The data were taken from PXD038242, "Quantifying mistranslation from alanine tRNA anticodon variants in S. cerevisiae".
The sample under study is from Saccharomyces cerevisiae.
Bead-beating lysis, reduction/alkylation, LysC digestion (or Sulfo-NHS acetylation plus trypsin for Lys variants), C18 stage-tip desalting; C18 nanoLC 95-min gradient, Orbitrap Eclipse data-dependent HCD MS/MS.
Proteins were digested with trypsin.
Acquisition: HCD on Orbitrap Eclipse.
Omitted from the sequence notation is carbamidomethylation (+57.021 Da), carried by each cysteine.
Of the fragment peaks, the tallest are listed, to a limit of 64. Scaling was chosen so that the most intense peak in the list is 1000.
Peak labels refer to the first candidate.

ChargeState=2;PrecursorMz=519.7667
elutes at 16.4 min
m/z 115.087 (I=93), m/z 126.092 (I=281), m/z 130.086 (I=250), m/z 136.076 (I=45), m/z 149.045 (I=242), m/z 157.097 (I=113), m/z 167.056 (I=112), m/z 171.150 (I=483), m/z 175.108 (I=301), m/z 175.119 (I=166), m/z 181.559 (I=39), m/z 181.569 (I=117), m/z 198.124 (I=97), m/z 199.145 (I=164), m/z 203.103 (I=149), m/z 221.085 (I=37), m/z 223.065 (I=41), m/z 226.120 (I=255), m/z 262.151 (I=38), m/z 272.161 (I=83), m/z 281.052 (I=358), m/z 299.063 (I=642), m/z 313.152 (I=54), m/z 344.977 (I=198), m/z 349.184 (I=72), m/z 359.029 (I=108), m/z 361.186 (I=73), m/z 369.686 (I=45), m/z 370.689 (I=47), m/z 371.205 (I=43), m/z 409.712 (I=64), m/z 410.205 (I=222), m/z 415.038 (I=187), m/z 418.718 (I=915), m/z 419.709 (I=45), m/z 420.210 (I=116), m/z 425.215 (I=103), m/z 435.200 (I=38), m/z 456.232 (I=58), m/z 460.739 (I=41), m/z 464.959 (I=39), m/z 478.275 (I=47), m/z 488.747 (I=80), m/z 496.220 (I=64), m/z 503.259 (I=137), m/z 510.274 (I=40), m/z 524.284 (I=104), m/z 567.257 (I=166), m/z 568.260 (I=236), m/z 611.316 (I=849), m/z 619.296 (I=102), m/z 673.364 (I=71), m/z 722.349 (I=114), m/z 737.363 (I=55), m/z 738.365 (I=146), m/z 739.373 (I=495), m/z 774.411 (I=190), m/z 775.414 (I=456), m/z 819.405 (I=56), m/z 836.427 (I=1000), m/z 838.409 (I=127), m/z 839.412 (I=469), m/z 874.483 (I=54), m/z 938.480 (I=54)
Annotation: 175.119 is y1 +R; 425.215 is y3 +SY; 524.284 is y4 +V; 611.316 is y5 +S; 739.373 is y6 +Q; 836.427 is y7 +P; 418.718 is y7 2+; 203.103 is b2 +TT; 722.349 is y6-NH3; 361.186 is y6-H2O 2+; 819.405 is y7-NH3; 409.712 is y7-H2O 2+; 410.205 is b4-H2O; 175.108 is a2; 272.161 is a3; 198.124 is PQ-CO internal; 226.120 is PQ internal; 313.152 is PQS internal; 136.076 is imm(Y)
Proposed sequence: TTPQSVSYR (almost certain)
Modifications: none
Precursor error: +4.5 ppm
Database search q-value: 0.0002
Protein match: E3 ubiquitin-protein ligase HEL2 (HEL2, Q05580)
Residues: 529-537
Species: Saccharomyces cerevisiae
Residues the ladder does not order: S7-Y8